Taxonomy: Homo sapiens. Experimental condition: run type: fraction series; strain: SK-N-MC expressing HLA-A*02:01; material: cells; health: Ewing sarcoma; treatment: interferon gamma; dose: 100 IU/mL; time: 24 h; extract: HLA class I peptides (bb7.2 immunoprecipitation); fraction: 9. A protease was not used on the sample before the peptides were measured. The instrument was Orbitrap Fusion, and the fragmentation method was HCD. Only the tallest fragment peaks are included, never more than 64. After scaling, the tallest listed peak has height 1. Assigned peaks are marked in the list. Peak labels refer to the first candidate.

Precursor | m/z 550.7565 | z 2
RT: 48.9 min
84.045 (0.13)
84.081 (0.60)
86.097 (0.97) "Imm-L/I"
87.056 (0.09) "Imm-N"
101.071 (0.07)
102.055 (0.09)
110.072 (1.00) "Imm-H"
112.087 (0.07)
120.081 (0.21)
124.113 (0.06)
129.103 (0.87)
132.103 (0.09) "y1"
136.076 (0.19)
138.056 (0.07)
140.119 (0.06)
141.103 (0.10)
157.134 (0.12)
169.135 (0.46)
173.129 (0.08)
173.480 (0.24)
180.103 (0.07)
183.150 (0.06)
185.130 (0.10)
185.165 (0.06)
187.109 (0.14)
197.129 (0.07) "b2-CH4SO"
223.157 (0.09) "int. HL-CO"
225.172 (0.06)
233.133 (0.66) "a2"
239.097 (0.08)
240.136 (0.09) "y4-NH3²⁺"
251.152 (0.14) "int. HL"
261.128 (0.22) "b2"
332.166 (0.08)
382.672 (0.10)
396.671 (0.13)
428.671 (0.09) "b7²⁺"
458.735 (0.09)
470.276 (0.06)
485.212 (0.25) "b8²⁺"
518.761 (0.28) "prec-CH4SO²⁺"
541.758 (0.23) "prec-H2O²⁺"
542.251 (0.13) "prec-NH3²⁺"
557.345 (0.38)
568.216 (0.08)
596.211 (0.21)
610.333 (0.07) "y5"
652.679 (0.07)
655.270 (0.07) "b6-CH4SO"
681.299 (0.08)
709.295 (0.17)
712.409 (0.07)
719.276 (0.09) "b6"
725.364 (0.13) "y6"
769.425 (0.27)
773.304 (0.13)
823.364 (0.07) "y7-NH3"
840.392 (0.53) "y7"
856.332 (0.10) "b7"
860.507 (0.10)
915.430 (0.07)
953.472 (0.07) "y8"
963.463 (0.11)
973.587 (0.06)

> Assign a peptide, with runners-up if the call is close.
  M[Oxidation]LDDNNHLI	secure, 99%

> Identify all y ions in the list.
y1, y5, y6, y7 and y8.

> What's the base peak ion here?
m/z 110.072, ion Imm-H, the immonium ion of histidine.